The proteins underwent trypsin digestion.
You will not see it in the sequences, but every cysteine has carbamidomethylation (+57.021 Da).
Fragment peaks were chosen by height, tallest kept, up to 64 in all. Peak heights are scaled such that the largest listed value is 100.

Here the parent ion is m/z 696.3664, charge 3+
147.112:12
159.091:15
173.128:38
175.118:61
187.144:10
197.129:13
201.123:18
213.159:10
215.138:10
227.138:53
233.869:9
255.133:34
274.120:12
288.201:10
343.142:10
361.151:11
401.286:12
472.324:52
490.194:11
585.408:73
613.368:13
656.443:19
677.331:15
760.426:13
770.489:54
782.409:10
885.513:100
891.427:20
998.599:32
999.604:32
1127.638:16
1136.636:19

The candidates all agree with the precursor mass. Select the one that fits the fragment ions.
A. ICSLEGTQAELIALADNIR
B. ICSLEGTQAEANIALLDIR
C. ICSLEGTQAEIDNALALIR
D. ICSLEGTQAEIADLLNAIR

C, namely ICSLEGTQAEIDNALALIR.

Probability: 0.99
Labelled peaks: 173.128 -> internal SL-CO, 175.118 -> y1, 201.123 -> internal SL, 274.120 -> b2, 288.201 -> y2, 343.142 -> b3-H2O, 361.151 -> b3, 401.286 -> y3, 472.324 -> y4, 490.194 -> internal CSLE, 585.408 -> y5, 656.443 -> y6, 770.489 -> y7, 885.513 -> y8, 998.599 -> y9, 999.604 -> y9 iso1, 1127.638 -> y10